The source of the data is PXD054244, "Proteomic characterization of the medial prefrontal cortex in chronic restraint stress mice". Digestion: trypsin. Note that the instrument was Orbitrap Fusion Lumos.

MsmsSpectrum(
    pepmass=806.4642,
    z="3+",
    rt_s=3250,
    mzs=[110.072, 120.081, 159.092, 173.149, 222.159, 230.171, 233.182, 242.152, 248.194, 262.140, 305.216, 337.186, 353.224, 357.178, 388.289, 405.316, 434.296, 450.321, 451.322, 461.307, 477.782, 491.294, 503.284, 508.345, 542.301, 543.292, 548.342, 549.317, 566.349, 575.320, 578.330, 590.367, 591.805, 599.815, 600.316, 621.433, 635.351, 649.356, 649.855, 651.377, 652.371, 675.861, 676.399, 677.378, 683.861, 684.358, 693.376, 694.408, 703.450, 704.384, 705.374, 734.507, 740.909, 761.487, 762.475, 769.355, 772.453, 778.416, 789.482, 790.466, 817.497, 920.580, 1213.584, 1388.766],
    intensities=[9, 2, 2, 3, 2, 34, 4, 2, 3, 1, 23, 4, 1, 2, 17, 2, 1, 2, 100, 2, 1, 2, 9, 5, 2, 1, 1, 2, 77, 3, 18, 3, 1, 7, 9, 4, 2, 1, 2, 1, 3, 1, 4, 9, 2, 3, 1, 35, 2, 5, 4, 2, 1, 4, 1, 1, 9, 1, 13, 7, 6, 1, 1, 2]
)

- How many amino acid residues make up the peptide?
  16 residues long.

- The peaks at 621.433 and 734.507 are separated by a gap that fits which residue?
  They sit 113.074 apart, and that matches leucine or isoleucine (L/I) (residue mass 113.084).

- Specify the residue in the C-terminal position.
  Lysine (K).

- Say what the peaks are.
  451.322 = y1 +K(tmtpro), 508.345 = y2 +G, 621.433 = y3 +L, 734.507 = y4 +L, 920.580 = y6 +GE, 491.294 = b1 +(tmtpro)-W, 590.367 = b2 +V, 703.450 = b3 +L, 817.497 = b4 +N, 477.782 = b5++ +H, 542.301 = b6++ +E, 599.815 = b7++ +D, 649.356 = b8++ +V, 434.296 = y1-NH3, 683.861 = b9-H2O++, 684.358 = b9-NH3++, 740.909 = b10-NH3++, 110.072 = imm H, 159.092 = imm W, 305.216 = cleaved tag, 600.316 = b7++ isotope

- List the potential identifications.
  (tmtpro)-WVLNHEDVSLGELLGK(tmtpro) (99%)

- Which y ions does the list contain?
  y1, y2, y3, y4 and y6.